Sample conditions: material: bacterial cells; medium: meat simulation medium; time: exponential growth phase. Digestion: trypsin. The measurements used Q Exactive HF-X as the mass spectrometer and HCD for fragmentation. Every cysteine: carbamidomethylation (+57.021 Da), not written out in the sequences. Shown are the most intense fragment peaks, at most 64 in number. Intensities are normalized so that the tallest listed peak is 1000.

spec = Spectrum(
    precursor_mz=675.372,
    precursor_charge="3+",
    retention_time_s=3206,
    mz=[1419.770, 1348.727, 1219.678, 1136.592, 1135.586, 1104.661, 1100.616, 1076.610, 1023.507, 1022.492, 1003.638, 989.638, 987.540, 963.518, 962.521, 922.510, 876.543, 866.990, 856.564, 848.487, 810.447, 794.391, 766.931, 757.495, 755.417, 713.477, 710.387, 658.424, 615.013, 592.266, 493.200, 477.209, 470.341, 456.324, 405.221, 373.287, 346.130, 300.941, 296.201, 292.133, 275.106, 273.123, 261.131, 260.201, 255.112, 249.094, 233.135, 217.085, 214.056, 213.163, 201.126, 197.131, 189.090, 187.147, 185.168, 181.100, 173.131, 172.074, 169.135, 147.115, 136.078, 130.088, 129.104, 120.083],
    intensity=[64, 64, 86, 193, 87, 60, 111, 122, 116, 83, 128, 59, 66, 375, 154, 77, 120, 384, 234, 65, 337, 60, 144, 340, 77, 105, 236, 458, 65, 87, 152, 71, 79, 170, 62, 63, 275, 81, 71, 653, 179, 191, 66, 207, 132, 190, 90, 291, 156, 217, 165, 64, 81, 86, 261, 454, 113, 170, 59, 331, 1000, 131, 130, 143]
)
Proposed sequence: YQLSLAEDDLYSRPLLK
Confidence in the match: 0.99
Calculated monoisotopic mass: 2023.0626 Da; Intensity explained: 44%; Bond coverage: 14 of 16; Residues the ladder does not order: Y1-Q2, S12-R13
Annotated peaks: 129.10 is y1-H2O+ | 130.09 is y1-NH3+ | 136.08 is imm(Y) | 147.12 is y1+ | 173.13 is internal-LS-CO | 187.15 is y3++ | 201.13 is internal-LS | 260.20 is y2+ | 275.11 is b2-NH3+ | 292.13 is b2+ | 373.29 is y3+ | 405.22 is b3+ | 470.34 is y4+ | 710.39 is y12++ | 713.48 is y6+ | 766.93 is y13++ | 810.45 is y14++ | 866.99 is y15++ | 876.54 is y7+ | 922.51 is y16-NH3++ | 989.64 is y8+ | 1104.66 is y9+ | 1219.68 is y10+ | 1348.73 is y11+ | 1419.77 is y12+
Probably co-isolated: TDEFVVPTVITK, charge 2, m/z 674.88; its peaks: 217.09 is b2+ | 346.13 is b3+ | 493.20 is b4+ | 592.27 is b5+ | 658.42 is y6+ | 757.50 is y7+ | 856.56 is y8+ | 1003.64 is y9+